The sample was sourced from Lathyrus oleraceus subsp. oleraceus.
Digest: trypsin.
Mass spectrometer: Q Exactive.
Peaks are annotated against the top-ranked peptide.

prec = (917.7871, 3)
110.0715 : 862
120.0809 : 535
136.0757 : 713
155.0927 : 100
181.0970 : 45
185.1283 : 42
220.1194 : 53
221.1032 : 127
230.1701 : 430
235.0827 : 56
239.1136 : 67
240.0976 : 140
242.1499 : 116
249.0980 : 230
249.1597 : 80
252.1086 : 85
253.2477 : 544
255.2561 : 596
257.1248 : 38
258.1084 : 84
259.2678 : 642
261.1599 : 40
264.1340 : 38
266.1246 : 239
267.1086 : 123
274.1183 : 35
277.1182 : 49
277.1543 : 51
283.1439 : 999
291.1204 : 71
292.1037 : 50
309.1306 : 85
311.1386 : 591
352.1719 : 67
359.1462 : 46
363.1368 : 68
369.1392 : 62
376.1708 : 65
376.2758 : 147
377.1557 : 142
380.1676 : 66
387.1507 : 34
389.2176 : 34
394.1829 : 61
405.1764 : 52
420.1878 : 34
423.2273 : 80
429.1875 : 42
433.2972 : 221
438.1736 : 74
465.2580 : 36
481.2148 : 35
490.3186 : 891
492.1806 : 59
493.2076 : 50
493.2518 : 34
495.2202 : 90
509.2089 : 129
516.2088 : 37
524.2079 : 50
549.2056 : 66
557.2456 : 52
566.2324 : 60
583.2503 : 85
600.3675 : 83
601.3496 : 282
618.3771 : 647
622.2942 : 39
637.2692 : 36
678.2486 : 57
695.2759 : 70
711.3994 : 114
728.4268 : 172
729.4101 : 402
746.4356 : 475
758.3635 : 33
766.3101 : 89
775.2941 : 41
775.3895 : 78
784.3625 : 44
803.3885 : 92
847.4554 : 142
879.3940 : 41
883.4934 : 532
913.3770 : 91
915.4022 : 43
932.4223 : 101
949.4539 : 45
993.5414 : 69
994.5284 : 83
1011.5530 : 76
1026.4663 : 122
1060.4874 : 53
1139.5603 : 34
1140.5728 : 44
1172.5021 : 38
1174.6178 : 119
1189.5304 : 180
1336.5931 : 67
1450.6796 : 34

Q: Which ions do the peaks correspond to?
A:
376.2758 → y1
433.2972 → y2
490.3186 → y3
618.3771 → y4
746.4356 → y5
883.4934 → y6
1011.5530 → y7
1174.6178 → y8
311.1386 → b2
803.3885 → b7
932.4223 → b8
1060.4874 → b9
1189.5304 → b10
1336.5931 → b11
600.3675 → y4-H2O
601.3496 → y4-NH3
729.4101 → y5-NH3
994.5284 → y7-NH3
915.4022 → b8-NH3
1172.5021 → b10-NH3
283.1439 → a2
775.3895 → a7
185.1283 → int(LA)
239.1136 → int(HE-CO)
240.0976 → int(EQ-H2O)
242.1499 → int(LQ)
249.0980 → int(HE-H2O)
249.1597 → int(YL-CO)
252.1086 → int(NH)
257.1248 → int(QQ)
258.1084 → int(EQ)
261.1599 → int(FL)
266.1246 → int(QH)
267.1086 → int(HE)
277.1182 → int(EF)
277.1543 → int(YL)
309.1306 → int(GNH)
369.1392 → int(EQE-H2O)
380.1676 → int(AGNH)
387.1507 → int(EQE)
389.2176 → int(FLQ)
394.1829 → int(QHQ)
405.1764 → int(QEF)
420.1878 → int(QYQ)
429.1875 → int(YQH)
438.1736 → int(GNHE)
509.2089 → int(NHEQ)
524.2079 → int(HEQE)
557.2456 → int(QYQH)
110.0715 → imm. H
120.0809 → imm. F
136.0757 → imm. Y
230.1701 → whole tag

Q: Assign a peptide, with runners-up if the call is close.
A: {"FYLAGNHEQEFLQYQHQQGGK[+229.1629]": "confident"}

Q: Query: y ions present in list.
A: y1, y2, y3, y4, y5, y6, y7 and y8.

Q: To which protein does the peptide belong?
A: Legumin A (LEGA, P02857, Pisum sativum), residues 181 to 201 (other genes whose proteins hold it: 2).